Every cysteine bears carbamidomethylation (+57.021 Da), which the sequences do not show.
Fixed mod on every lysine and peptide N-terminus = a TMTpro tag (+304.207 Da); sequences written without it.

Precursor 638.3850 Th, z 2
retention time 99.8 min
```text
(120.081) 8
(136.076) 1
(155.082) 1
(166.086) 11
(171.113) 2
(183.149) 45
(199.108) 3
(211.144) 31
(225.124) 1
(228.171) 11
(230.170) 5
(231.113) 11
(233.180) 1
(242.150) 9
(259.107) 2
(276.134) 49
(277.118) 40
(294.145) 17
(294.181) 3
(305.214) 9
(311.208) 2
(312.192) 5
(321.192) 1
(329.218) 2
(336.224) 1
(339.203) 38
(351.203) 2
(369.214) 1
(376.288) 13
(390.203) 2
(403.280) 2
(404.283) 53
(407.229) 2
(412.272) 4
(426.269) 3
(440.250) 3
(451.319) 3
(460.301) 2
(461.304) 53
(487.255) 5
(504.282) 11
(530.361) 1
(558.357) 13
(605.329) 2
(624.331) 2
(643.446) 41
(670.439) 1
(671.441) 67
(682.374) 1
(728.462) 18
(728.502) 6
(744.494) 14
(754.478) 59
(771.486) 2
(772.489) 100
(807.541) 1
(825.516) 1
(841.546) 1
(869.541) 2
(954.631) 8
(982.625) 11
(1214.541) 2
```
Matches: {"VGPITPLQF": "99%"}
Modified residues: only the fixed ones
Calculated monoisotopic mass: 1274.7559 Da
Intensity explained: 89%
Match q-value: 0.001
Source protein: Bleomycin hydrolase (Blmh, P70645)
Taxon: Rattus norvegicus
Neutral mass: 1274.755 Da
Stretches of unproven order: none
Ions assigned: 166.086 y1, 294.145 y2, 407.229 y3, 504.282 y4, 605.329 y5, 404.283 b1, 461.304 b2, 558.357 b3, 671.441 b4, 772.489 b5, 869.541 b6, 982.625 b7, 276.134 y2-H2O, 277.118 y2-NH3, 390.203 y3-NH3, 487.255 y4-NH3, 754.478 b5-H2O, 376.288 a1, 530.361 a3, 643.446 a4, 744.494 a5, 841.546 a6, 954.631 a7, 155.082 GP internal, 171.113 TP-CO internal, 183.149 PI-CO internal, 199.108 TP internal, 211.144 PI internal, 242.150 LQ internal, 294.181 PIT-H2O internal, 312.192 PIT internal, 339.203 PLQ internal, 369.214 GPIT internal, 440.250 TPLQ internal, 120.081 Imm-F, 305.214 intact tag

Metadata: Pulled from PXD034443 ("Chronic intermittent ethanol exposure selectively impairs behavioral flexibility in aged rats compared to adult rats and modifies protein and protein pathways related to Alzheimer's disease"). Sampled organism(s): Rattus norvegicus. enzyme=trypsin. The data come from Q Exactive HF.